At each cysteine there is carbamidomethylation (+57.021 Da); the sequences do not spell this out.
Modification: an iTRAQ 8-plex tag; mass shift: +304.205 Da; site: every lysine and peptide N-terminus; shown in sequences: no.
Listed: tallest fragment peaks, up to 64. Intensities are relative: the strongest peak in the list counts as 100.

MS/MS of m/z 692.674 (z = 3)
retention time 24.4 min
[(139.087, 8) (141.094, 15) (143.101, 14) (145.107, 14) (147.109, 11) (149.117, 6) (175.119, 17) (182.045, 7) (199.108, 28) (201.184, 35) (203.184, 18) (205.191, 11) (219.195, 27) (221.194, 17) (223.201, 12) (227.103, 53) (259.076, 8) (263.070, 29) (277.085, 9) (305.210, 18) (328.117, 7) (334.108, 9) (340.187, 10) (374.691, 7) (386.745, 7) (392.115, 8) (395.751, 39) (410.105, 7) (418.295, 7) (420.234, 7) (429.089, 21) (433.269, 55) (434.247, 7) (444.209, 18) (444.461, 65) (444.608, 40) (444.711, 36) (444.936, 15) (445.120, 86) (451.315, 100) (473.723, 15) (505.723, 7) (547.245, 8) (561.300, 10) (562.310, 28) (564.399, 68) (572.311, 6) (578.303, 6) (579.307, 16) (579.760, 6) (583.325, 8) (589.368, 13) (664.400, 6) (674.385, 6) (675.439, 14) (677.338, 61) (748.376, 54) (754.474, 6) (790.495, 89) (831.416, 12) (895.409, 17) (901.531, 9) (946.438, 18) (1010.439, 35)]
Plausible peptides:
* QEDAM[Oxidation]DM[Oxidation]EPEIK (high)
Mods: oxidation on M5 and oxidation on M7; Elemental formula: C72[13C]14H142N20[15N]2O32S2; Calculated monoisotopic mass: 2075.0012 Da; Share of listed intensity explained: 55%; Backbone bonds with an ion: 9 of 11; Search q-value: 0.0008; Precursor neutral mass: 2075.000 Da; Order taken from the database: M7-E8, P9-E10
Marked peaks: 199.11 is int EP-CO | 227.10 is int EP | 259.08 is int M[Oxidation]E-H2O | 263.07 is int M[Oxidation]D | 277.09 is int M[Oxidation]E | 305.21 is tag ion | 334.11 is int DAM[Oxidation] | 340.19 is int PEI | 386.75 is y4-H2O^2 | 392.12 is int DM[Oxidation]E | 395.75 is y4^2 | 410.11 is int M[Oxidation]DM[Oxidation] | 433.27 is b1 | 451.32 is y1 | 562.31 is b2 | 564.40 is y2 | 675.44 is y3-H2O | 677.34 is b3 | 748.38 is b4 | 790.50 is y4 | 831.42 is b5-CH4SO | 895.41 is b5 | 901.53 is y5-H2O | 946.44 is b6-CH4SO | 1010.44 is b6

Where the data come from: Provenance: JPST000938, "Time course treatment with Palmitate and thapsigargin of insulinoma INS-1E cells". The specimen is from Rattus rattus. Protease for the digest: trypsin. Instrument and fragmentation method: LTQ Orbitrap Velos, HCD.